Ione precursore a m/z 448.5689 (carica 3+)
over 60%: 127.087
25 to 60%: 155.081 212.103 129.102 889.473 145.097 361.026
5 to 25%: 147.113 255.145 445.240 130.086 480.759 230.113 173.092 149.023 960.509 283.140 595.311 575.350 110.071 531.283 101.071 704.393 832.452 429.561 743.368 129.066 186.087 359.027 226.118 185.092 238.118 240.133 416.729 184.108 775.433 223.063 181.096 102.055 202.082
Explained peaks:
y1	147.113
y5	575.350
y6	704.393
y7	775.433
y8	832.452
y8++	416.729
y9	889.473
y9++	445.240
y10	960.509
y10++	480.759
y11++	531.283
y13++	595.311
y14+++	429.561
b2	155.081
b3	212.103
b4	283.140
y1-H2O	129.102
y1-NH3	130.086
a2	127.087
a3	184.108
a4	255.145
int(GA-CO)	101.071
int(GA)	129.066
int(AT-CO)	145.097
int(AT)	173.092
int(AGG)	186.087
int(SN)	202.082
int(PGA)	226.118
int(GAT)	230.113
E immonium	102.055
Best hit: GPGATAGGAEKSNVK
ID confidence: 99%
Modifications: none; Elemental formula: C55H94N18O21; Monoisotopic mass: 1342.6841 Da; Matched intensity: 85%; Bonds covered: 11 of 14; Residues whose order the peaks leave open: K11-V14

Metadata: The sample is from Homo sapiens. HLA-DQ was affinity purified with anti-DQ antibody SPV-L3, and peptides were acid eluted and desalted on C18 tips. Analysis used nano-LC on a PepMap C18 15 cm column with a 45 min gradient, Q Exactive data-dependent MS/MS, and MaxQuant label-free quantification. Recorded for this sample: strain: EBV-transformed B-lymphoblastoid cell line; material: cells; medium: RPMI with 10% fetal calf serum; extract: HLA-DQ bound peptides, anti-DQ affinity purification and acid elution; method: nano-LC C18, Q Exactive data-dependent acquisition, positive mode. Fragmented using HCD.